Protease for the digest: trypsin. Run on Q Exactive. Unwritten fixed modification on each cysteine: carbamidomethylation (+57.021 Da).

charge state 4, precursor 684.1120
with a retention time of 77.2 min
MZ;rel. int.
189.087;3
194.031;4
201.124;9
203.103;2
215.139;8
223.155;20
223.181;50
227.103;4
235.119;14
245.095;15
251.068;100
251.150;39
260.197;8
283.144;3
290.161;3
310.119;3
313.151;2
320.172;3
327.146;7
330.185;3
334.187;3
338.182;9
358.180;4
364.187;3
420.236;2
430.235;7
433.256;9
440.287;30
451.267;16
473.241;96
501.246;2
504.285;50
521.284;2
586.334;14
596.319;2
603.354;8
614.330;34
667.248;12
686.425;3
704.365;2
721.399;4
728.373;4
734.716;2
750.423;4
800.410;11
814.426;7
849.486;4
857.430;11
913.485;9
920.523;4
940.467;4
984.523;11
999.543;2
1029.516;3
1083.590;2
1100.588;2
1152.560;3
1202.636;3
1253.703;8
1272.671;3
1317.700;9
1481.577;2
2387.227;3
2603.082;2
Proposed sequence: HLSLYWGTATTGKPHVAYFVPM[+15.9949]IK - 0.99
Modifications: oxidation on M22 | Elemental formula: C130H193N31O32S | Theoretical neutral mass: 2732.4149 Da | Error: +1.5 ppm | Explained intensity: 47% | Backbone bonds with an ion: 15 of 23 | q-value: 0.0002
Fragment annotation: 223.155: a2, 251.150: b2, 260.197: y2, 320.172: b3-H2O, 334.187: int PHV, 338.182: b3, 358.180: int PM[+15.9949]I, 364.187: int SLY, 420.236: int GKPH, 433.256: b4-H2O, 440.287: y4-CH4SO, 451.267: b4, 504.285: y4, 586.334: a5, 596.319: b5-H2O, 603.354: y5, 614.330: b5, 686.425: y6-CH4SO, 750.423: y6, 800.410: b6, 849.486: y7-CH4SO, 857.430: b7, 913.485: y7, 920.523: y8-CH4SO, 940.467: b8-H2O, 984.523: y8, 1029.516: b9, 1083.590: y9, 1253.703: y11-CH4SO, 1317.700: y11